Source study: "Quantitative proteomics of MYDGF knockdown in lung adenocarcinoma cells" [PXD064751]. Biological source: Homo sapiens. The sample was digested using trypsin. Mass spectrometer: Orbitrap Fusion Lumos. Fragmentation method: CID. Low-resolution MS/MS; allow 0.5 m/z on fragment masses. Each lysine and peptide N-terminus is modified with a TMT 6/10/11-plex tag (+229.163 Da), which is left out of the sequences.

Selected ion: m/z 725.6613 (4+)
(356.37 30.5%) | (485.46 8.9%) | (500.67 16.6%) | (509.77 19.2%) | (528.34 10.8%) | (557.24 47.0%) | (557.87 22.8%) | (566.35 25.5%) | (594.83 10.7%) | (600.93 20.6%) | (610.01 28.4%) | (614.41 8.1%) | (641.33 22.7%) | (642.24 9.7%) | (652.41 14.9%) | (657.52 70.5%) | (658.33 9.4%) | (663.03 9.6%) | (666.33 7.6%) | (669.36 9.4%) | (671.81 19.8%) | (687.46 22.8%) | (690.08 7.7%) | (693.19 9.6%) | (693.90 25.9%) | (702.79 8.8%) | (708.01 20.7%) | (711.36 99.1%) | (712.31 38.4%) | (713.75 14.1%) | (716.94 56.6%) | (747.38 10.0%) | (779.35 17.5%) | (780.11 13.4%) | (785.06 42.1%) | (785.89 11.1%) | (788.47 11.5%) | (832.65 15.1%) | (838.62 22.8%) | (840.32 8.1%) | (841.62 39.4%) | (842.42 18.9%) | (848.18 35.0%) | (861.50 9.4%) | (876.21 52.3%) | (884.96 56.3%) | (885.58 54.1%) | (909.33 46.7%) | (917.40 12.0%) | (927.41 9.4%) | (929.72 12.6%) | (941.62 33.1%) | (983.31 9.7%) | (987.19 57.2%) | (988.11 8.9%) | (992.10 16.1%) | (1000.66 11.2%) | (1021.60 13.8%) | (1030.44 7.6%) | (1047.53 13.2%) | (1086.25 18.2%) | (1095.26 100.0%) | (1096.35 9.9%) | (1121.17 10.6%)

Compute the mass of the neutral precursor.
Multiplying (m/z − 1.00728) by 4 gives a neutral mass of 2898.616 Da.

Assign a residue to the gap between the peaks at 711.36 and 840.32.
Gap 128.96: glutamate (E), residue mass 129.04.

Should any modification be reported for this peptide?
No modifications to list.

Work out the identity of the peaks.
614.41: y5, 711.36: y6 +P, 356.37: y6++, 840.32: y7 +E, 927.41: y8 +S, 671.81: y11++ +HYD, 785.06: y13++ +II, 841.62: y14++ +L, 884.96: y15++ +S, 941.62: y16++ +I, 992.10: y17++ +T, 528.34: b3 +NAI, 641.33: b4 +L, 788.47: b5 +F, 917.40: b6 +E, 666.33: b10++, 848.18: b13++ +IIH, 929.72: b14++ +Y, 987.19: b15++ +D, 1030.44: b16++ +S, 1095.26: b17++ +E, 1000.66: b7-H2O, 1086.25: b17-H2O++, 642.24: b4 isotope, 712.31: y6 isotope

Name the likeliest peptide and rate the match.
NAILFETISLIIHYDSEPNLLVR (0.99)

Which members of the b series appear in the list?
b3, b4, b5, b6, b10, b13, b14, b15, b16 and b17.

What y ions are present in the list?
y5, y6, y7, y8, y11, y13, y14, y15, y16 and y17.

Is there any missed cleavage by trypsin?
No missed cleavages.

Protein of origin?
AP-2 complex subunit alpha-1 (AP2A1, O95782), residues 307 to 329.